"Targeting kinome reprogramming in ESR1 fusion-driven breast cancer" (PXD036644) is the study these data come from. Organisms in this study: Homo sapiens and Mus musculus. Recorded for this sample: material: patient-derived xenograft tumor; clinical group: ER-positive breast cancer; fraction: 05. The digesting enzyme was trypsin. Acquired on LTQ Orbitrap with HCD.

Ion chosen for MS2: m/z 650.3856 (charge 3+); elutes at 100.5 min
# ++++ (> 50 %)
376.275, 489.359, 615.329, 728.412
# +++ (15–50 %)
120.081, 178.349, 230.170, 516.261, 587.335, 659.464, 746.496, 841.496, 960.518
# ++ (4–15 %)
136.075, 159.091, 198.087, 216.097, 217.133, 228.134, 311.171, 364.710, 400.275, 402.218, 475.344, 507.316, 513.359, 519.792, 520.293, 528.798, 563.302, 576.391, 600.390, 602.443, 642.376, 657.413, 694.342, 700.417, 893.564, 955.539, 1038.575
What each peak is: y1 376.275; y2 489.359; y3 602.443; y4 659.464; y5 746.496; y6 893.564; b2 402.218; b3 516.261; b4 615.329; b5 728.412; b6 841.496; b7 955.539; b8-H2O 1038.575; a4 587.335; a5 700.417; internal NT-H2O 198.087; internal NT 216.097; internal IN 228.134; immonium F 120.081; tag ion 230.170
Candidates, best first:
1) [+229.1629]-GDNVLINTFSGLLK[+229.1629] | near certain
Modifications: a TMT 6/10/11-plex tag on the N-terminus and a TMT 6/10/11-plex tag on K14
Mass error: -2.5 ppm
Bond coverage: 12 of 13
Order not shown by the fragments: G1-D2